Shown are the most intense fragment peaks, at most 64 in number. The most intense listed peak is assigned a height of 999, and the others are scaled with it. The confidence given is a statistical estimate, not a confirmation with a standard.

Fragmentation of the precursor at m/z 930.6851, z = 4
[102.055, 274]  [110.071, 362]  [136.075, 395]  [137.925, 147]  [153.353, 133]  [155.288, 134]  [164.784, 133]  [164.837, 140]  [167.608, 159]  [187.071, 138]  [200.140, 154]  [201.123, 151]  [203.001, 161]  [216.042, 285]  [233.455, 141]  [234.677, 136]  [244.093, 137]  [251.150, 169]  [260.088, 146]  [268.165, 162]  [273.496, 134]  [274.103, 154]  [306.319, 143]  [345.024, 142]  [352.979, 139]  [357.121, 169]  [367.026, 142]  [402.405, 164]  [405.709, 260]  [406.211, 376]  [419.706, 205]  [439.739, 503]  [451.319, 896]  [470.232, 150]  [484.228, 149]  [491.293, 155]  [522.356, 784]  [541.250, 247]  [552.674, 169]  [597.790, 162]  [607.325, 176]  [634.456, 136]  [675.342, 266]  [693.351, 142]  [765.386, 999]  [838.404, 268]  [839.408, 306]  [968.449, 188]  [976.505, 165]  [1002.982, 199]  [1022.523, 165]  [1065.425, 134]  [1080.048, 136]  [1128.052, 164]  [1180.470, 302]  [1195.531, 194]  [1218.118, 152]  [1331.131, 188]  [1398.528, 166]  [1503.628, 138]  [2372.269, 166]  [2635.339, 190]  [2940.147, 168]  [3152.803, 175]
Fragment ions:
102.055 → imm. E
110.071 → imm. H
136.075 → imm. Y
216.042 → imm. Y(ph)
244.093 → internal-ADG
260.088 → internal-DGS
274.103 → internal-SAD
439.739 → y4++
451.319 → y1
491.293 → b1
522.356 → y2
675.342 → b3-H3PO4
765.386 → y3
838.404 → b4-H3PO4
1022.523 → y6
1065.425 → b5
Putative IDs:
1. (+304.21)-WDS(+79.97)YENLSADGEVLHTQGPVDGSLY(+79.97)AK(+304.21) (high, 90%)
Monoisotopic mass: 3718.7090 Da | Protein's organism: Homo sapiens

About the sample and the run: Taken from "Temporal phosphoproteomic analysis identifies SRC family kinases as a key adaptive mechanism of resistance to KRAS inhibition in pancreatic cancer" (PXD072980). The sample was taken from Homo sapiens. The sample: strain: SU.86.86; material: pancreatic cancer cells. The proteins underwent trypsin digestion. Fragmentation by HCD; spectra measured on Orbitrap Exploris 480.